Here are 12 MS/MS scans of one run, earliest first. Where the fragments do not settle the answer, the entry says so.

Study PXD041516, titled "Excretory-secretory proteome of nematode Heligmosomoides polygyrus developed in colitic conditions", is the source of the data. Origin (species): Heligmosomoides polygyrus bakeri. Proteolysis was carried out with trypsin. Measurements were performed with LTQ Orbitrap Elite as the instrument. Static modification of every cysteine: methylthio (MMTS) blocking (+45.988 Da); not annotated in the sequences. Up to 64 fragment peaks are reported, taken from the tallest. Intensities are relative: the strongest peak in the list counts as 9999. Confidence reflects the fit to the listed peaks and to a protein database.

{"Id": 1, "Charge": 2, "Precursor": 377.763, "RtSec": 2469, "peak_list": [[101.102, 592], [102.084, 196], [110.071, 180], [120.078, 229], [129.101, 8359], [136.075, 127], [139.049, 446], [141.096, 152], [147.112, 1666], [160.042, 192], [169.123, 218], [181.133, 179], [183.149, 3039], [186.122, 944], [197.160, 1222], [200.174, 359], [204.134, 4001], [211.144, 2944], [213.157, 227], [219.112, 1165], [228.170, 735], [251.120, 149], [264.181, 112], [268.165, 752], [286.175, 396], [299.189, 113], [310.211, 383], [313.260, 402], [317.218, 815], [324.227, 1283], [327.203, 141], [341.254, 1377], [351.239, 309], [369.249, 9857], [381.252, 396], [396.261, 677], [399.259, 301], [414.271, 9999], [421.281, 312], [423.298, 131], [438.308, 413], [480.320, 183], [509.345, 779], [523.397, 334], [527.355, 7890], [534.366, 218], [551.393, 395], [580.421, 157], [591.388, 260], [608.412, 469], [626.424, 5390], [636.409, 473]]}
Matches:
- KVLPLGK (confidence 0.99)
PTMs: none
Explained intensity: 85%
Species: Heligmosomoides polygyrus
Specificity: one end was not made by the enzyme
Annotated peaks:
| m/z | ion |
|---|---|
| 147.112 | y1 |
| 204.134 | y2 |
| 317.218 | y3 |
| 414.271 | y4 |
| 527.355 | y5 |
| 264.181 | y5(2+) |
| 626.424 | y6 |
| 228.170 | b2 |
| 341.254 | b3 |
| 438.308 | b4 |
| 551.393 | b5 |
| 608.412 | b6 |
| 129.101 | y1-18 |
| 186.122 | y2-18 |
| 396.261 | y4-18 |
| 211.144 | b2-17 |
| 324.227 | b3-17 |
| 421.281 | b4-17 |
| 534.366 | b5-17 |
| 591.388 | b6-17 |
| 200.174 | a2 |
| 313.260 | a3 |
| 523.397 | a5 |
| 580.421 | a6 |
| 369.249 | parent-17(2+) |
| 268.165 | internal PLG |
| 310.211 | internal VLP |
| 381.252 | internal LPLG |
| 423.298 | internal VLPL |

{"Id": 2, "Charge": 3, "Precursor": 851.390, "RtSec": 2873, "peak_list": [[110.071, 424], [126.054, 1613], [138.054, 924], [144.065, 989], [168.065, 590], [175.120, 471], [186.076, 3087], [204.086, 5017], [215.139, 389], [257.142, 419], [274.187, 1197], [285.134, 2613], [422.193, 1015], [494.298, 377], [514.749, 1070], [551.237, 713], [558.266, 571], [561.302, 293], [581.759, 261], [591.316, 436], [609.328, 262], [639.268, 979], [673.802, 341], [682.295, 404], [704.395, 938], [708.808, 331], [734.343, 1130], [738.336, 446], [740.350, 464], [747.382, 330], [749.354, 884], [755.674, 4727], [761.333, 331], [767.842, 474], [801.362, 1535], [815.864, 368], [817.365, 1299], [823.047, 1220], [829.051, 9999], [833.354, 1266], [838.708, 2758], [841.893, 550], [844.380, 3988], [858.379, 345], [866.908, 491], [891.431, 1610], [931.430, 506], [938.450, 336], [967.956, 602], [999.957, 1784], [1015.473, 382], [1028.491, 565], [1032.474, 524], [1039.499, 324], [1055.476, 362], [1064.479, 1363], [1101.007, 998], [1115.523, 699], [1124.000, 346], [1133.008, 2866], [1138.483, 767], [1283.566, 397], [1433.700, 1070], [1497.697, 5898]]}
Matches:
- FHHEHEVVM[Oxidation]NSASHGSWGTEVR picked at isotope +3 (confidence 0.99)
PTMs: oxidation on M9
Explained intensity: 59%
Species: Heligmosomoides polygyrus
Annotated peaks:
| m/z | ion |
|---|---|
| 175.120 | y1 |
| 274.187 | y2 |
| 561.302 | y5 |
| 747.382 | y6 |
| 891.431 | y8 |
| 1028.491 | y9 |
| 514.749 | y9(2+) |
| 1115.523 | y10 |
| 558.266 | y10(2+) |
| 767.842 | y14(2+) |
| 817.365 | y15(2+) |
| 866.908 | y16(2+) |
| 931.430 | y17(2+) |
| 999.957 | y18(2+) |
| 1064.479 | y19(2+) |
| 1133.008 | y20(2+) |
| 755.674 | y20(3+) |
| 801.362 | y21(3+) |
| 285.134 | b2 |
| 422.193 | b3 |
| 551.237 | b4 |
| 1015.473 | b8 |
| 581.759 | b9(2+) |
| 682.295 | b11(2+) |
| 761.333 | b13(2+) |
| 858.379 | b15(2+) |
| 1138.483 | b20(2+) |
| 967.956 | y18-64(2+) |
| 1032.474 | y19-64(2+) |
| 1055.476 | y19-18(2+) |
| 1101.007 | y20-64(2+) |
| 1124.000 | y20-18(2+) |
| 708.808 | b12-18(2+) |
| 257.142 | a2 |
| 829.051 | parent-64(3+) |
| 844.380 | parent-18(3+) |
| 110.071 | H immonium |

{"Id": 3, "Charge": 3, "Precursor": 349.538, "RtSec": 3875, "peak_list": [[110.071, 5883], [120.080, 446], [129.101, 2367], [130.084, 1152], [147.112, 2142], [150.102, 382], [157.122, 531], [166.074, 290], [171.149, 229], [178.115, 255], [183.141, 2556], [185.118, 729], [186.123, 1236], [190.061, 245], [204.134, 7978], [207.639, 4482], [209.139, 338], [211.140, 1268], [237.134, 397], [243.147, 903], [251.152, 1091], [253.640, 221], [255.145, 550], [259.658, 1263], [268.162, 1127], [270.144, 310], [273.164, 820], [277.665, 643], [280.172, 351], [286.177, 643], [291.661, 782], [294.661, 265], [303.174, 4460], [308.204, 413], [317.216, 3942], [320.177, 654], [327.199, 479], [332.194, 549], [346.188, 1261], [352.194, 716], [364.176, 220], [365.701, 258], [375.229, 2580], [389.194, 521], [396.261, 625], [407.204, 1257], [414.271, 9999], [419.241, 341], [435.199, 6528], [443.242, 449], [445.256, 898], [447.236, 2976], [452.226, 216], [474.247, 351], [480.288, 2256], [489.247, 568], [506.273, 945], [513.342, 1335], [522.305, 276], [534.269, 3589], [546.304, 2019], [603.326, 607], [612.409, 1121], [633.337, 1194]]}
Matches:
- D[Dehydrated]SLHVVPLGK (confidence 0.30)
- D[Dehydrated]SLHVVPIGK (confidence 0.30)
- DS[Dehydrated]LHVVPLGK (confidence 0.25)
Annotated peaks (top candidate):
| m/z | ion |
|---|---|
| 147.112 | y1 |
| 204.134 | y2 |
| 317.216 | y3 |
| 414.271 | y4 |
| 207.639 | y4(2+) |
| 513.342 | y5 |
| 612.409 | y6 |
| 435.199 | b4 |
| 534.269 | b5 |
| 633.337 | b6 |
| 365.701 | b7(2+) |
| 129.101 | y1-18 |
| 130.084 | y1-17 |
| 186.123 | y2-18 |
| 396.261 | y4-18 |
| 270.144 | a3 |
| 407.204 | a4 |
| 506.273 | a5 |
| 209.139 | internal HV-28 |
| 237.134 | internal HV |
| 251.152 | internal LH |
| 110.071 | H immonium |

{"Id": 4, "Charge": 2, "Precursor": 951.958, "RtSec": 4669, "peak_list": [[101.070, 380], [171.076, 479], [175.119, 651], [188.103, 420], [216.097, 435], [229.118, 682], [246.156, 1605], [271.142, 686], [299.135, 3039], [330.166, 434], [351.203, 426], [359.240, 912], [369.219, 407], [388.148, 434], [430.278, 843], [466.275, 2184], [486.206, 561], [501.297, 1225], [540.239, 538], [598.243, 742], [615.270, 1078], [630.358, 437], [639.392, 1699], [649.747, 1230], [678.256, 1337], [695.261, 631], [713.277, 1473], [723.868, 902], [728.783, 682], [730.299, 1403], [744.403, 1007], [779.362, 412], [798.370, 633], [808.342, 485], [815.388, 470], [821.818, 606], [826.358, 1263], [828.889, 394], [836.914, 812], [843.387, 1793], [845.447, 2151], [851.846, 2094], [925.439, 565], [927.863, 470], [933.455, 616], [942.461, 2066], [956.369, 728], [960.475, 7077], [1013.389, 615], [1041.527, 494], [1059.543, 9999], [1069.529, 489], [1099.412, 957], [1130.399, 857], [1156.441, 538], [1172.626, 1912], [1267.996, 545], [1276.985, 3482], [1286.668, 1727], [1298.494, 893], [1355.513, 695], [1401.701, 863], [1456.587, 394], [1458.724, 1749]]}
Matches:
- LDTNGDNIVDTNEAAIAR picked at isotope +1 (confidence 0.85)
- LDTN[Deamidated]GDNIVDTNEAAIAR (confidence 0.05)
The 1 Da shift has two readings: isotope or deamidation.
PTMs: none
Explained intensity: 56%
Species: Heligmosomoides polygyrus
Annotated peaks (top candidate):
| m/z | ion |
|---|---|
| 175.119 | y1 |
| 246.156 | y2 |
| 359.240 | y3 |
| 430.278 | y4 |
| 630.358 | y6 |
| 744.403 | y7 |
| 845.447 | y8 |
| 960.475 | y9 |
| 1059.543 | y10 |
| 1172.626 | y11 |
| 1286.668 | y12 |
| 1401.701 | y13 |
| 1458.724 | y14 |
| 229.118 | b2 |
| 330.166 | b3 |
| 730.299 | b7 |
| 843.387 | b8 |
| 942.461 | b9 |
| 1041.527 | y10-18 |
| 828.889 | y16-17(2+) |
| 598.243 | b6-18 |
| 713.277 | b7-17 |
| 826.358 | b8-17 |
| 815.388 | a8 |
| 188.103 | internal TN-28 |
| 216.097 | internal TN |
| 388.148 | internal DTNG |

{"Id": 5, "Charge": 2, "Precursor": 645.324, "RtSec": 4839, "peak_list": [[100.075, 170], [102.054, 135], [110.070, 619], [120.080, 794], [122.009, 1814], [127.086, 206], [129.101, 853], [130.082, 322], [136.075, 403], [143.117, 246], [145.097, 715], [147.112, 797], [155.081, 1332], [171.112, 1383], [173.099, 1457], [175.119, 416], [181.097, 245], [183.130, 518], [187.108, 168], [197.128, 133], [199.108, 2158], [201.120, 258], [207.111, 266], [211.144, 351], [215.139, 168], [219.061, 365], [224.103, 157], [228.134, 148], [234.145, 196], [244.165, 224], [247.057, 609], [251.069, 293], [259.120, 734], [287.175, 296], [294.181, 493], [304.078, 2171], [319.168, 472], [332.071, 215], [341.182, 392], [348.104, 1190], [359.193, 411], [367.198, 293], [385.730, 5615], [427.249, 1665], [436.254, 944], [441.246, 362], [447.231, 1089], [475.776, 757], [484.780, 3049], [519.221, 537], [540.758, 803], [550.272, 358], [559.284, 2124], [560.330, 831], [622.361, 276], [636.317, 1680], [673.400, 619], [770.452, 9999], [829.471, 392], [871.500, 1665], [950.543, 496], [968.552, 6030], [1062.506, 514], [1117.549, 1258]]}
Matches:
- ATCPTPLIQSGR (confidence 0.90)
PTMs: only the fixed ones
Explained intensity: 74%
Species: Heligmosomoides polygyrus
Specificity: one end was not made by the enzyme
Annotated peaks:
| m/z | ion |
|---|---|
| 175.119 | y1 |
| 447.231 | y4 |
| 673.400 | y6 |
| 770.452 | y7 |
| 385.730 | y7(2+) |
| 871.500 | y8 |
| 436.254 | y8(2+) |
| 968.552 | y9 |
| 484.780 | y9(2+) |
| 1117.549 | y10 |
| 559.284 | y10(2+) |
| 427.249 | y8-18(2+) |
| 950.543 | y9-18 |
| 475.776 | y9-18(2+) |
| 550.272 | y10-18(2+) |
| 155.081 | b2-18 |
| 304.078 | b3-18 |
| 145.097 | a2 |
| 636.317 | parent-18(2+) |
| 171.112 | internal PT-28 |
| 181.097 | internal PT-18 |
| 199.108 | internal PT |
| 211.144 | internal PL |
| 219.061 | internal CP-28 |
| 247.057 | internal CP |
| 348.104 | internal TCP |

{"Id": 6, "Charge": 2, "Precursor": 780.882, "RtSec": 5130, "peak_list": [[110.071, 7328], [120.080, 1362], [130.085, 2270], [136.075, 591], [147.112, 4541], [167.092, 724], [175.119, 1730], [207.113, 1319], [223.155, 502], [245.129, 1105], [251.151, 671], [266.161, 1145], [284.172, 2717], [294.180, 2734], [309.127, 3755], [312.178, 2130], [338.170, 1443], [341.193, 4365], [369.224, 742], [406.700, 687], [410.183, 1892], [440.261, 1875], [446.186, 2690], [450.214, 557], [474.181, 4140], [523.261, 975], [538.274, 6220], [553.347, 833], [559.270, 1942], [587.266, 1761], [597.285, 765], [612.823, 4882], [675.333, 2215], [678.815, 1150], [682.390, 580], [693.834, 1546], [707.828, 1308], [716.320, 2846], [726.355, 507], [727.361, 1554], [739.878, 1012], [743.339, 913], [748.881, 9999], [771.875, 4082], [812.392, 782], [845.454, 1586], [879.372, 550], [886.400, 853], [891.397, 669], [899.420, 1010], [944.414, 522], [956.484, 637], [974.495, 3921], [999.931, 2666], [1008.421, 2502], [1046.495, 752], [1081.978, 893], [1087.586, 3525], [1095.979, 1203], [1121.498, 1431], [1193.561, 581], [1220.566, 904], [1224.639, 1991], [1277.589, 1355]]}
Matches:
- [Delta:H(2)C(2)]-M[Oxidation]YHIEYEIVGHK (confidence 0.70)
Annotated peaks:
| m/z | ion |
|---|---|
| 147.112 | y1 |
| 284.172 | y2 |
| 341.193 | y3 |
| 440.261 | y4 |
| 553.347 | y5 |
| 682.390 | y6 |
| 845.454 | y7 |
| 974.495 | y8 |
| 1087.586 | y9 |
| 1224.639 | y10 |
| 612.823 | y10(2+) |
| 474.181 | b3 |
| 587.266 | b4 |
| 879.372 | b6 |
| 1008.421 | b7 |
| 1121.498 | b8 |
| 1220.566 | b9 |
| 1277.589 | b10 |
| 707.828 | b11(2+) |
| 130.085 | y1-17 |
| 266.161 | y2-18 |
| 956.484 | y8-18 |
| 410.183 | b3-64 |
| 944.414 | b7-64 |
| 309.127 | a2 |
| 446.186 | a3 |
| 559.270 | a4 |
| 748.881 | parent-64(2+) |
| 771.875 | parent-18(2+) |
| 223.155 | internal HI-28 |
| 251.151 | internal HI |
| 110.071 | H immonium |
| 136.075 | Y immonium |

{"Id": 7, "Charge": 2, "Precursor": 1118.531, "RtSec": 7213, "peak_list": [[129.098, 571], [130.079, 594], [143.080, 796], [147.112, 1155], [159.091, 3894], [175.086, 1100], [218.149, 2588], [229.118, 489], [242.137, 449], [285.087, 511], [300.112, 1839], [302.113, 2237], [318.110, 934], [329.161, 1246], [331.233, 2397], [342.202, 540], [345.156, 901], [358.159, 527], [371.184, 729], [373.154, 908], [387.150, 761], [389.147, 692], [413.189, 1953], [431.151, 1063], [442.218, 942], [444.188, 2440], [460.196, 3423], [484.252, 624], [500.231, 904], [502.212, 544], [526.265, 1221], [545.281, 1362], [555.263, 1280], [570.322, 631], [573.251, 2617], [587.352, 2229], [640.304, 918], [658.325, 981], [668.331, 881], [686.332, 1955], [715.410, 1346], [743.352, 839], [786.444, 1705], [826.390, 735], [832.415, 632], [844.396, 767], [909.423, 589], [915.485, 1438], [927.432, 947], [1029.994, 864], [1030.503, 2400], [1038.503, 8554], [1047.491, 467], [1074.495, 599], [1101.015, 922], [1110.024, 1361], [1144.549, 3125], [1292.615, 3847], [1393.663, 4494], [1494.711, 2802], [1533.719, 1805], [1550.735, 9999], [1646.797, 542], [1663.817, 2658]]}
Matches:
- AAWDQ[Deamidated]LGTTFNDEAQQQLAK (confidence 0.90)
PTMs: deamidation on Q5
Explained intensity: 56%
Annotated peaks:
| m/z | ion |
|---|---|
| 147.112 | y1 |
| 218.149 | y2 |
| 331.233 | y3 |
| 587.352 | y5 |
| 715.410 | y6 |
| 786.444 | y7 |
| 915.485 | y8 |
| 1030.503 | y9 |
| 1144.549 | y10 |
| 1550.735 | y14 |
| 1663.817 | y15 |
| 832.415 | y15(2+) |
| 1047.491 | y18(2+) |
| 143.080 | b2 |
| 329.161 | b3 |
| 444.188 | b4 |
| 844.396 | b8 |
| 570.322 | y5-17 |
| 1533.719 | y14-17 |
| 1646.797 | y15-17 |
| 1038.503 | y18-18(2+) |
| 927.432 | b9-18 |
| 1074.495 | b10-18 |
| 1110.024 | parent-17(2+) |
| 302.113 | internal WD |
| 358.159 | internal DQ[Deamidated]L |
| 159.091 | W immonium |

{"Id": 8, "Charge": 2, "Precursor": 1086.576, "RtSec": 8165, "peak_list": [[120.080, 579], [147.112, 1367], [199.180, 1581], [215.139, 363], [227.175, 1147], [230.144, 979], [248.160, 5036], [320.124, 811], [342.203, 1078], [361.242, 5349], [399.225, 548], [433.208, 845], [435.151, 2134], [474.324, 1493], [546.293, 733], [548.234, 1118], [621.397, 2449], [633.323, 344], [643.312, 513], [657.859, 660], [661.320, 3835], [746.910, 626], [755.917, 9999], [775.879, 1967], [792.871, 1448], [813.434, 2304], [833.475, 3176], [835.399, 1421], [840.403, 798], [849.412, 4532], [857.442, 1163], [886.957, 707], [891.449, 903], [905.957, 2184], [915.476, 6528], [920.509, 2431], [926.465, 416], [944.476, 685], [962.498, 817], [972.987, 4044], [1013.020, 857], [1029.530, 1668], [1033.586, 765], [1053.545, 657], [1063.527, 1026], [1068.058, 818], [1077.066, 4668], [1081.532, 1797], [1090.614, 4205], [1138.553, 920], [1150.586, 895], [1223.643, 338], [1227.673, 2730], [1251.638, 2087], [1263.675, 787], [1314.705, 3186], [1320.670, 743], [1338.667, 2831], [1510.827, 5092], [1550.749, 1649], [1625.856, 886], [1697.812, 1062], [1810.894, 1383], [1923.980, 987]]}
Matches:
- ILDGFDPVSHGLSPDFILTK picked at isotope +1 (confidence 0.99)
PTMs: none
Explained intensity: 93%
Annotated peaks:
| m/z | ion |
|---|---|
| 147.112 | y1 |
| 248.160 | y2 |
| 361.242 | y3 |
| 474.324 | y4 |
| 621.397 | y5 |
| 833.475 | y7 |
| 920.509 | y8 |
| 1033.586 | y9 |
| 1090.614 | y10 |
| 1227.673 | y11 |
| 1314.705 | y12 |
| 657.859 | y12(2+) |
| 1510.827 | y14 |
| 755.917 | y14(2+) |
| 1625.856 | y15 |
| 813.434 | y15(2+) |
| 886.957 | y16(2+) |
| 915.476 | y17(2+) |
| 972.987 | y18(2+) |
| 1029.530 | y19(2+) |
| 227.175 | b2 |
| 342.203 | b3 |
| 399.225 | b4 |
| 546.293 | b5 |
| 661.320 | b6 |
| 857.442 | b8 |
| 944.476 | b9 |
| 1081.532 | b10 |
| 1138.553 | b11 |
| 1251.638 | b12 |
| 1338.667 | b13 |
| 1550.749 | b15 |
| 775.879 | b15(2+) |
| 1697.812 | b16 |
| 849.412 | b16(2+) |
| 1810.894 | b17 |
| 905.957 | b17(2+) |
| 1923.980 | b18 |
| 962.498 | b18(2+) |
| 1013.020 | b19(2+) |
| 746.910 | y14-18(2+) |
| 643.312 | b6-18 |
| 926.465 | b9-18 |
| 1063.527 | b10-18 |
| 1320.670 | b13-18 |
| 840.403 | b16-18(2+) |
| 199.180 | a2 |
| 633.323 | a6 |
| 1223.643 | a12 |
| 1077.066 | parent-18(2+) |
| 215.139 | internal LT |
| 320.124 | internal DGF |
| 433.208 | internal LDGF |
| 435.151 | internal DGFD |
| 120.080 | F immonium |

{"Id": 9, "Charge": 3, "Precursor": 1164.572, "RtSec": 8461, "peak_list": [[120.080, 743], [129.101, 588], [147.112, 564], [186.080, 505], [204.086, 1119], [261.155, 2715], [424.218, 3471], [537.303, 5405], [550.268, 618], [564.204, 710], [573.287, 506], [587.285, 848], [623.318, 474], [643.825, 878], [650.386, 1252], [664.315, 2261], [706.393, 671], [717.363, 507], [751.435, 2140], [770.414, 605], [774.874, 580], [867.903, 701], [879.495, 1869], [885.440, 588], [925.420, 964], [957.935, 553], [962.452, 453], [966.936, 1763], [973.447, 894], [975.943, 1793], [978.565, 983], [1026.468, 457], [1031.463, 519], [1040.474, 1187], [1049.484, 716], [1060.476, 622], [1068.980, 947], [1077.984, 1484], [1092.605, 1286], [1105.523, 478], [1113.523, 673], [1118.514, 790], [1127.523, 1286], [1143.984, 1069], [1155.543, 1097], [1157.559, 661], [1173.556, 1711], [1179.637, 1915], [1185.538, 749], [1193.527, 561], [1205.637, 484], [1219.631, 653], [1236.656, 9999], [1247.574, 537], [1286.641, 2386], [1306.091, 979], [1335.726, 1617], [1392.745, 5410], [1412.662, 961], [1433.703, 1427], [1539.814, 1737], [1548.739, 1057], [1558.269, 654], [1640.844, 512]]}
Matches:
- GQGGIHNPPDSLLFDGEDTFGVGSNVQTILYNK picked at isotope +2 (confidence 0.99)
PTMs: none
Explained intensity: 85%
Species: Heligmosomoides polygyrus
Annotated peaks:
| m/z | ion |
|---|---|
| 147.112 | y1 |
| 261.155 | y2 |
| 424.218 | y3 |
| 537.303 | y4 |
| 650.386 | y5 |
| 751.435 | y6 |
| 879.495 | y7 |
| 978.565 | y8 |
| 1092.605 | y9 |
| 1179.637 | y10 |
| 1236.656 | y11 |
| 1335.726 | y12 |
| 1392.745 | y13 |
| 1539.814 | y14 |
| 770.414 | y14(2+) |
| 1640.844 | y15 |
| 550.268 | b6 |
| 664.315 | b7 |
| 973.447 | b10 |
| 1060.476 | b11 |
| 1173.556 | b12 |
| 587.285 | b12(2+) |
| 1286.641 | b13 |
| 643.825 | b13(2+) |
| 1433.703 | b14 |
| 717.363 | b14(2+) |
| 1548.739 | b15 |
| 774.874 | b15(2+) |
| 867.903 | b17(2+) |
| 925.420 | b18(2+) |
| 975.943 | b19(2+) |
| 1049.484 | b20(2+) |
| 1077.984 | b21(2+) |
| 1127.523 | b22(2+) |
| 1306.091 | b26(2+) |
| 129.101 | y1-18 |
| 1219.631 | y11-17 |
| 1155.543 | b12-18 |
| 966.936 | b19-18(2+) |
| 1040.474 | b20-18(2+) |
| 1068.980 | b21-18(2+) |
| 1118.514 | b22-18(2+) |
| 1247.574 | b25-18(2+) |
| 120.080 | F immonium |

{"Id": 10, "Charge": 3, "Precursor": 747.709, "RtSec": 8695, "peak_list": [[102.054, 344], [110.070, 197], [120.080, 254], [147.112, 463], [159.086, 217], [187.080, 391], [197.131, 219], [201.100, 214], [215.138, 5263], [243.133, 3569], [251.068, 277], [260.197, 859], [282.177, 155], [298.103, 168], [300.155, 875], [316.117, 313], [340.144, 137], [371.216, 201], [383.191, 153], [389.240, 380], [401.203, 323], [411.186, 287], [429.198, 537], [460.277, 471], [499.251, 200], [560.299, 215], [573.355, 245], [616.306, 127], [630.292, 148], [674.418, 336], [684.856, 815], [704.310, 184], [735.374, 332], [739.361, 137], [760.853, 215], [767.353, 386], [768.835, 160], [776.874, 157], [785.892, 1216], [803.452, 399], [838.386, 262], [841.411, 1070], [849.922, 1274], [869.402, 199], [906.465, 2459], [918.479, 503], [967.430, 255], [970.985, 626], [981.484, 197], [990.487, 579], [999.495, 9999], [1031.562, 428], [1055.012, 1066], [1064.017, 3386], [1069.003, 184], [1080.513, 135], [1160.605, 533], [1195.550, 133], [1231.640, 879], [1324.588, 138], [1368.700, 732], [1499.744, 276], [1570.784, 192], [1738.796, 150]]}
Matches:
- LEGELQAMHAELDETLAELK picked at isotope +1 (confidence 0.99)
PTMs: none
Explained intensity: 86%
Species: Heligmosomoides polygyrus
Annotated peaks:
| m/z | ion |
|---|---|
| 147.112 | y1 |
| 260.197 | y2 |
| 389.240 | y3 |
| 460.277 | y4 |
| 573.355 | y5 |
| 803.452 | y7 |
| 918.479 | y8 |
| 1031.562 | y9 |
| 1160.605 | y10 |
| 1231.640 | y11 |
| 1368.700 | y12 |
| 684.856 | y12(2+) |
| 1499.744 | y13 |
| 1570.784 | y14 |
| 785.892 | y14(2+) |
| 849.922 | y15(2+) |
| 906.465 | y16(2+) |
| 970.985 | y17(2+) |
| 999.495 | y18(2+) |
| 1064.017 | y19(2+) |
| 243.133 | b2 |
| 300.155 | b3 |
| 429.198 | b4 |
| 1080.513 | b10 |
| 841.411 | y15-17(2+) |
| 990.487 | y18-18(2+) |
| 1055.012 | y19-18(2+) |
| 411.186 | b4-18 |
| 215.138 | a2 |
| 401.203 | a4 |
| 340.144 | internal AMH |
| 102.054 | E immonium |
| 110.070 | H immonium |

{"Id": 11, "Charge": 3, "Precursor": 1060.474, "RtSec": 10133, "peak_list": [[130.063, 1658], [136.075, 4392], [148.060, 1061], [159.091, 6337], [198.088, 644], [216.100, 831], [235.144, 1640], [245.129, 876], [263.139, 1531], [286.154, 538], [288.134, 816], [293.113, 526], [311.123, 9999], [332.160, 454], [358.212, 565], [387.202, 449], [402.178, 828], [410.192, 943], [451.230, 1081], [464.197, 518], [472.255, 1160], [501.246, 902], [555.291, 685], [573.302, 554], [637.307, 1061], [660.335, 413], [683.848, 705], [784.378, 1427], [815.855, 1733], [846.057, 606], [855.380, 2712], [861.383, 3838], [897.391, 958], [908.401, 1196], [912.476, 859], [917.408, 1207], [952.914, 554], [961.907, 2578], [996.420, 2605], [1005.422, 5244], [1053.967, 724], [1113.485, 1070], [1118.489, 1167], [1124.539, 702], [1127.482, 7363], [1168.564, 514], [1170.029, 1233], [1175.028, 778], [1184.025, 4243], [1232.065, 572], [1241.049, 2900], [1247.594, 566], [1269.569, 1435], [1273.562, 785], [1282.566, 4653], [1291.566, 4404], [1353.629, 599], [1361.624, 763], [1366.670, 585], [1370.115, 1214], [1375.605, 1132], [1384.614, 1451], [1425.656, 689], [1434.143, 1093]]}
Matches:
- EIAHWFKPDEICDYESPFINTWVYE picked at isotope +2 (confidence 0.99)
PTMs: only the fixed ones
Explained intensity: 79%
Species: Heligmosomoides polygyrus
Annotated peaks:
| m/z | ion |
|---|---|
| 148.060 | y1 |
| 311.123 | y2 |
| 410.192 | y3 |
| 1168.564 | y9 |
| 451.230 | b4 |
| 637.307 | b5 |
| 784.378 | b6 |
| 912.476 | b7 |
| 1124.539 | b9 |
| 1366.670 | b11 |
| 683.848 | b11(2+) |
| 815.855 | b13(2+) |
| 897.391 | b14(2+) |
| 961.907 | b15(2+) |
| 1005.422 | b16(2+) |
| 1127.482 | b18(2+) |
| 1184.025 | b19(2+) |
| 1241.049 | b20(2+) |
| 1291.566 | b21(2+) |
| 1384.614 | b22(2+) |
| 1434.143 | b23(2+) |
| 293.113 | y2-18 |
| 996.420 | b16-18(2+) |
| 1118.489 | b18-18(2+) |
| 1175.028 | b19-18(2+) |
| 1282.566 | b21-18(2+) |
| 1375.605 | b22-18(2+) |
| 198.088 | internal NT-18 |
| 216.100 | internal NT |
| 235.144 | internal VY-28 |
| 245.129 | internal PF |
| 263.139 | internal VY |
| 286.154 | internal WV |
| 288.134 | internal TW |
| 332.160 | internal SPF |
| 358.212 | internal PFI |
| 387.202 | internal TWV |
| 402.178 | internal NTW |
| 472.255 | internal PFIN |
| 501.246 | internal NTWV |
| 573.302 | internal PFINT |
| 136.075 | Y immonium |
| 159.091 | W immonium |

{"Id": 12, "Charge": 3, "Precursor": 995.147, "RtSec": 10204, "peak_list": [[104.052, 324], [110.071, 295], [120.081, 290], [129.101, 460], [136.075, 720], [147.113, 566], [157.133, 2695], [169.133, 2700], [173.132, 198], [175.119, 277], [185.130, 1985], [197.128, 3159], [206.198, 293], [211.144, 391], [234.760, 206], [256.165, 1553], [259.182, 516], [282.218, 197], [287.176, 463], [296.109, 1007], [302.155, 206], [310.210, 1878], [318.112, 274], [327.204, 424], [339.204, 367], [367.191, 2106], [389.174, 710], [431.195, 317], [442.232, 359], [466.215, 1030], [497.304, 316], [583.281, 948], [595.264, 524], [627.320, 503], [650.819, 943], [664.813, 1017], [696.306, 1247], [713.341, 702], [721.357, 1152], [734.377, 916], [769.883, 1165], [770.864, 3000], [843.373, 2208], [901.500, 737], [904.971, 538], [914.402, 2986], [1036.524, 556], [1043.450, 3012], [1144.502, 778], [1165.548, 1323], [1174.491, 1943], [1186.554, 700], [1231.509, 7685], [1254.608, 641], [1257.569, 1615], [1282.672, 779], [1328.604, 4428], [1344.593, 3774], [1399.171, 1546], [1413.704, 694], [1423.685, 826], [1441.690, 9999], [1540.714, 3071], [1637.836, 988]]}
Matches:
- AIAADETLNHEYLPVLGMEAFTEVACK picked at isotope +2 (confidence 0.99)
PTMs: only the fixed ones
Explained intensity: 85%
Species: Heligmosomoides polygyrus
Annotated peaks:
| m/z | ion |
|---|---|
| 147.113 | y1 |
| 296.109 | y2 |
| 466.215 | y4 |
| 595.264 | y5 |
| 696.306 | y6 |
| 843.373 | y7 |
| 914.402 | y8 |
| 1043.450 | y9 |
| 1174.491 | y10 |
| 1231.509 | y11 |
| 1344.593 | y12 |
| 1540.714 | y14 |
| 770.864 | y14(2+) |
| 1399.171 | y25(2+) |
| 185.130 | b2 |
| 256.165 | b3 |
| 327.204 | b4 |
| 442.232 | b5 |
| 1036.524 | b10 |
| 1165.548 | b11 |
| 583.281 | b11(2+) |
| 1328.604 | b12 |
| 664.813 | b12(2+) |
| 1441.690 | b13 |
| 721.357 | b13(2+) |
| 769.883 | b14(2+) |
| 1637.836 | b15 |
| 129.101 | y1-18 |
| 713.341 | y13-18(2+) |
| 1423.685 | b13-18 |
| 157.133 | a2 |
| 1413.704 | a13 |
| 169.133 | internal PV-28 |
| 197.128 | internal PV |
| 211.144 | internal LP |
| 302.155 | internal LGM |
| 310.210 | internal LPV |
| 318.112 | internal GME |
| 431.195 | internal LGME |
| 627.320 | internal PVLGME |
| 104.052 | M immonium |
| 110.071 | H immonium |
| 120.081 | F immonium |
| 136.075 | Y immonium |